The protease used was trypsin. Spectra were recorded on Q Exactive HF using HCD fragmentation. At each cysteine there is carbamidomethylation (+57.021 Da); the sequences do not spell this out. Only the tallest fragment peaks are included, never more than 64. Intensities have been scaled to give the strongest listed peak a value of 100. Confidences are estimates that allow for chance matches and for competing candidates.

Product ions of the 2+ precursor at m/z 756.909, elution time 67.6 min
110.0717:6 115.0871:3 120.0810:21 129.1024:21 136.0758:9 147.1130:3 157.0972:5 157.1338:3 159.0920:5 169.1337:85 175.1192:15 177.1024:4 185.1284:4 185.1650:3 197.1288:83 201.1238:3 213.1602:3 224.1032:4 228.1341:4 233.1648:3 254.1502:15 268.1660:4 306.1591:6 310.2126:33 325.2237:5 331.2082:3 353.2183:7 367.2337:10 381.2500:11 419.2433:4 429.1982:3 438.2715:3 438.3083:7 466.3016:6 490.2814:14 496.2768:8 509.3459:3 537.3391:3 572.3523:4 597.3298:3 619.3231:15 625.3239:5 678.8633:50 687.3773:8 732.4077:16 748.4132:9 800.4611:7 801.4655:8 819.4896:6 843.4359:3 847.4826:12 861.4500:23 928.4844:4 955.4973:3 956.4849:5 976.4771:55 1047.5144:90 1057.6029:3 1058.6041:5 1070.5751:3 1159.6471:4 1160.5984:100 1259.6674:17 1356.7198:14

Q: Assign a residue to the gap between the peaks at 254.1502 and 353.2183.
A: The match is valine (V): gap 99.0681, residue mass 99.0684.

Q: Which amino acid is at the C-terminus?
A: Arginine, symbol R.

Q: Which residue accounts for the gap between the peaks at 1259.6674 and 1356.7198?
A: A difference of 97.0524 is observed; it matches proline (P), residue mass 97.0528.

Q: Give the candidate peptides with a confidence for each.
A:
1) GVPVLADEIEALMR [99%]

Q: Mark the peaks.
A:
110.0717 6 n/a
115.0871 3 n/a
120.0810 21 n/a
129.1024 21 a(2)
136.0758 9 n/a
147.1130 3 n/a
157.0972 5 b(2)
157.1338 3 internal-LA-CO
159.0920 5 n/a
169.1337 85 internal-VP-CO
175.1192 15 y(1)
177.1024 4 n/a
185.1284 4 internal-LA
185.1650 3 internal-VL-CO
197.1288 83 internal-VP
201.1238 3 n/a
213.1602 3 internal-VL
224.1032 4 n/a
228.1341 4 n/a
233.1648 3 n/a
254.1502 15 b(3)
268.1660 4 n/a
306.1591 6 y(2)
310.2126 33 internal-PVL
325.2237 5 a(4)
331.2082 3 n/a
353.2183 7 b(4)
367.2337 10 n/a
381.2500 11 internal-PVLA
419.2433 4 y(3)
429.1982 3 internal-LADE
438.2715 3 n/a
438.3083 7 a(5)
466.3016 6 b(5)
490.2814 14 y(4)
496.2768 8 internal-PVLAD
509.3459 3 a(6)
537.3391 3 b(6)
572.3523 4 n/a
597.3298 3 n/a
619.3231 15 y(5)
625.3239 5 internal-PVLADE
678.8633 50 y(12)^2+
687.3773 8 n/a
732.4077 16 y(6)
748.4132 9 n/a
800.4611 7 n/a
801.4655 8 n/a
819.4896 6 n/a
843.4359 3 y(7)-H2O
847.4826 12 n/a
861.4500 23 y(7)
928.4844 4 n/a
955.4973 3 n/a
956.4849 5 n/a
976.4771 55 y(8)
1047.5144 90 y(9)
1057.6029 3 n/a
1058.6041 5 n/a
1070.5751 3 n/a
1159.6471 4 n/a
1160.5984 100 y(10)
1259.6674 17 y(11)
1356.7198 14 y(12)

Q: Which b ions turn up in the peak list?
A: b2, b3, b4, b5 and b6.